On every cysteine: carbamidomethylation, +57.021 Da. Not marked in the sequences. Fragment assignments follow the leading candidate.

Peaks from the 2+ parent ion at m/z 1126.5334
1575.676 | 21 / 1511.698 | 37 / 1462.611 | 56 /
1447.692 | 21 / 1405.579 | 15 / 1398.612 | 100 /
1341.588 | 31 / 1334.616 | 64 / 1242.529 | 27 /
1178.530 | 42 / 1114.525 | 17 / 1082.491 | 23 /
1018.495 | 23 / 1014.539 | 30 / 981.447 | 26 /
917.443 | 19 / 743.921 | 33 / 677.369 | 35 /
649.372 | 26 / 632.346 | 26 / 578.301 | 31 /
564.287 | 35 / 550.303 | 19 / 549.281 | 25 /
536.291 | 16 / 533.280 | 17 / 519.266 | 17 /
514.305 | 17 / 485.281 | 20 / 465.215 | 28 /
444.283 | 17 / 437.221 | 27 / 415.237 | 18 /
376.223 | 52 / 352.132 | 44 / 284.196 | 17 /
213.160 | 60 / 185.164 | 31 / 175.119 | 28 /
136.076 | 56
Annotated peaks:
immonium Y 136.076
y1 175.119
a2 185.164
b2 213.160
int(GLL) 284.196
int(YMG) 352.132
b3 376.223
int(MGLL) 415.237
int(YMGL) 465.215
y4-CH4SO 485.281
a5 536.291
y4 549.281
b5 564.287
a6 649.372
b6 677.369
y8 981.447
y9-CH4SO 1018.495
y9 1082.491
y10-CH4SO 1178.530
y10 1242.529
y11-CH4SO 1341.588
y12-CH4SO 1398.612
y11 1405.579
y12 1462.611
y13-CH4SO 1511.698
Candidates, best first:
* LVYMGLLGYCTGLM[Oxidation]DNM[Oxidation]LR (99%)
Modifications: oxidation on M14 and oxidation on M17
Theoretical neutral mass: 2251.0509 Da
Matched intensity: 70%
Backbone bonds with an ion: 11 of 18
Protein: NADH dehydrogenase [ubiquinone] 1 subunit C2 (Ndufc2, Q9CQ54)
Organism: Mus musculus
Measured neutral mass: 2251.052 Da
Residues the ladder does not order: L1-V2, M4-G5, G12-D15, N16-L18

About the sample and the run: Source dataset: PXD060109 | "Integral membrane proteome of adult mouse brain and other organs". Organism: Mus musculus. Sample details: genotype: wild type; material: heart; extract: integral membrane fraction (carbonate-extracted); time: adult. The peptides result from digestion with trypsin.